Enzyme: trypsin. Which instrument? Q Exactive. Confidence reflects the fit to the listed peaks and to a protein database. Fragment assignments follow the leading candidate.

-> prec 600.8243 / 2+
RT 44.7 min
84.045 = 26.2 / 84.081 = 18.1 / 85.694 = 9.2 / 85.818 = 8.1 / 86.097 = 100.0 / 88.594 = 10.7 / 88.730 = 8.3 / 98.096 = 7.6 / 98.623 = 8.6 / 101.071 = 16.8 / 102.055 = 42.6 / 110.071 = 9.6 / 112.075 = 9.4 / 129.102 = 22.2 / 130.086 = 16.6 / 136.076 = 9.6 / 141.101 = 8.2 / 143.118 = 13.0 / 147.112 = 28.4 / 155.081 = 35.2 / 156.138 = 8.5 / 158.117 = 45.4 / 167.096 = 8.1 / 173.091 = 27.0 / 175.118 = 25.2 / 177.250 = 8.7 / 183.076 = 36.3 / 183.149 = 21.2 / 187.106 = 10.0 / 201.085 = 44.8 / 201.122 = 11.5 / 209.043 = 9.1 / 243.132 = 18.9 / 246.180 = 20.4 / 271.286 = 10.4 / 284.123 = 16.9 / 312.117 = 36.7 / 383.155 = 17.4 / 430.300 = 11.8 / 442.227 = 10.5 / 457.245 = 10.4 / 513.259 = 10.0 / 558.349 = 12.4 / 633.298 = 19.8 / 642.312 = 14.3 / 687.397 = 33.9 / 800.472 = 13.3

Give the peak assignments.
mz,ion
84.045,imm. E-H2O
84.081,imm. K-NH3
86.097,imm. L/I
101.071,imm. Q
102.055,a1
129.102,y1-H2O
130.086,y1-NH3
147.112,y1
173.091,a2
183.076,b2-H2O
201.085,b2
243.132,int IE
246.180,y2
312.117,b3-H2O
383.155,b4-H2O
430.300,y4
442.227,int AIEQ
558.349,y5
687.397,y6
800.472,y7

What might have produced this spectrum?
EAEAIEQAIVK
Est. probability: 99%
Alternatives: n/a

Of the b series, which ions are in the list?
b2.

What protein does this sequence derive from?
3-isopropylmalate dehydrogenase (leuB, A0A0K2G8M7), residues 314 to 324.

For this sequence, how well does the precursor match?
Calculated m/z 600.8272 implies an error of -4.8 ppm.

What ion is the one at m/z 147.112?
The peak at m/z 147.112 comes from y1, that is, the last residue (K), charge 1+.